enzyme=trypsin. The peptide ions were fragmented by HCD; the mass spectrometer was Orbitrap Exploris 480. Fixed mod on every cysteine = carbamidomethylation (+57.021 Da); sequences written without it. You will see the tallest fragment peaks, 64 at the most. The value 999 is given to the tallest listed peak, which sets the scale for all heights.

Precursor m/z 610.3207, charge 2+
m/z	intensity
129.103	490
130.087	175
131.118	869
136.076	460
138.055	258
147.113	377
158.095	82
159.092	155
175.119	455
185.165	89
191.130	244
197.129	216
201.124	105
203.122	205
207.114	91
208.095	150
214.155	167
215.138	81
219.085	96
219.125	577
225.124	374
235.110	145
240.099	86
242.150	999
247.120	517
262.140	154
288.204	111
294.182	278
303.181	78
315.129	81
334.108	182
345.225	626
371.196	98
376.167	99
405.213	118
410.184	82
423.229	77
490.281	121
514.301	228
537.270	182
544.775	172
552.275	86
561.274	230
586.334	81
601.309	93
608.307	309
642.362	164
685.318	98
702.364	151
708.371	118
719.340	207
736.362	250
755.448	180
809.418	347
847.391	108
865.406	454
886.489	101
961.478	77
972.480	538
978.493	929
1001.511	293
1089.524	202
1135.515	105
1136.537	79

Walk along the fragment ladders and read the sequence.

The neutral mass is 1218.627 Da for the 2+ precursor at m/z 610.3207.

y series, C-terminal end first, starting from the mass of water plus a proton (19.018):
y1 147.113: +128.095 = K
y2 294.182: +147.069 = F
y3 423.229: +129.047 = E
y4 537.270: +114.041 = N
y5 608.307: +71.037 = A
y6 736.362: +128.055 = Q
y7 865.406: +129.044 = E
y8 978.493: +113.087 = L/I
How far from the last y ion to MH+? 241.14 = tentatively L/I + Q, order unknown

These singly charged ions give only part of the sequence: [241.14 Da]LEQANEFK. Any L could be I.

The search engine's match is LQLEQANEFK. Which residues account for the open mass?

The gap of 241.14 is LQ, calculated 241.143.
Total: 1218.624 Da calculated, 1218.627 Da from the precursor.

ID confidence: 99%
Matched peaks: y1 +K = 147.11, y2 +F = 294.18, y3 +E = 423.23, y4 +N = 537.27, y5 +A = 608.31, y6 +Q = 736.36, y7 +E = 865.41, y8 +L = 978.49, b2 +LQ = 242.15, y1-H2O = 129.10, y1-NH3 = 130.09, y3-H2O = 405.21, y6-NH3 = 719.34, y7-H2O = 847.39, y8-NH3 = 961.48, y9-NH3 = 1089.52, y9-H2O++ = 544.78, b2-NH3 = 225.12, a2 = 214.16, parent-H2O++ = 601.31, int ANE = 315.13, int QLE = 371.20